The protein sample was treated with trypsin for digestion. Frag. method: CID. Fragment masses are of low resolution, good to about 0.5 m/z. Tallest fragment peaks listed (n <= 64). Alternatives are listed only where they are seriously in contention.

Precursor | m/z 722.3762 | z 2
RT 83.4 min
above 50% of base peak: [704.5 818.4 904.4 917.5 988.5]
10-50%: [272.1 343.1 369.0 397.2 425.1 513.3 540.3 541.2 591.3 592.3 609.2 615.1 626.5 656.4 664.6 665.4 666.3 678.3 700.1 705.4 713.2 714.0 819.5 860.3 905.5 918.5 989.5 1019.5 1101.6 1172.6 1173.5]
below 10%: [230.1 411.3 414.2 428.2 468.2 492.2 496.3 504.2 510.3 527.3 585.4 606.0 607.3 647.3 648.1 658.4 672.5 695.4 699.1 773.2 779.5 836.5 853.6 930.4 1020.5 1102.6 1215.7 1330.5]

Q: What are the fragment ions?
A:
343.1 → b3
428.2 → a4
504.2 → y4
510.3 → b5-NH3
527.3 → b5
591.3 → y5
592.3 → y5 M+1
626.5 → b6
704.5 → y6
705.4 → y6 M+1
713.2 → precursor-H2O++
818.4 → y7
819.5 → y7 M+1
836.5 → b8-NH3
853.6 → b8
917.5 → y8
918.5 → y8 M+1
988.5 → y9
989.5 → y9 M+1
1101.6 → y10
1102.6 → y10 M+1
1215.7 → y11

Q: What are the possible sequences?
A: IDNLAVNLSNENK
P(correct): 99%

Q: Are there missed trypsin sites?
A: Missed cleavages: none.